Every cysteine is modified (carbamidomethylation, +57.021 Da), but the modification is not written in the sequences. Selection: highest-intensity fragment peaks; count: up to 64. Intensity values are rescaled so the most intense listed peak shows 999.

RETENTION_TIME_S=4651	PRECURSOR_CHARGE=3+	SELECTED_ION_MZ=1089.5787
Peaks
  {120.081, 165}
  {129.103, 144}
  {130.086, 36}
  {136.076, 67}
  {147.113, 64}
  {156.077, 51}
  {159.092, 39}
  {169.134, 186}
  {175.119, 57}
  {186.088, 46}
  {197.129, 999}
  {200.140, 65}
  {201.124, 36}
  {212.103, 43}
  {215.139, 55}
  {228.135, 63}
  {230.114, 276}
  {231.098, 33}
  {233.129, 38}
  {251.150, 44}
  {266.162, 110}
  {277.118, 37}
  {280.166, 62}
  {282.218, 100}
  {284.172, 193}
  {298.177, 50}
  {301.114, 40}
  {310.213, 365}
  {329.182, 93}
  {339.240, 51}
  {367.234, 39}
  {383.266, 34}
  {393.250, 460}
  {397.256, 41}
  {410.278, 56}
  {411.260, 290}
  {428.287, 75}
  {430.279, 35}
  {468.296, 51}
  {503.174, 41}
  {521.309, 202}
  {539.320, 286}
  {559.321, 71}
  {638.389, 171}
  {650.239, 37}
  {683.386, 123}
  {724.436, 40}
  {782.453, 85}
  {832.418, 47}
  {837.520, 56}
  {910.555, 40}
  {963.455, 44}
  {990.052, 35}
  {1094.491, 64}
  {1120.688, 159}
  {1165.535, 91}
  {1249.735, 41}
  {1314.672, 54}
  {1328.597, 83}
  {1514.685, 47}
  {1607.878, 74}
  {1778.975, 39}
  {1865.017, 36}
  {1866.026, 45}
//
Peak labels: -
Candidates: unknown
Observed mass: 3265.714 Da

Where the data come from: Proteins were proteolysed with trypsin. Setup: Q Exactive, HCD.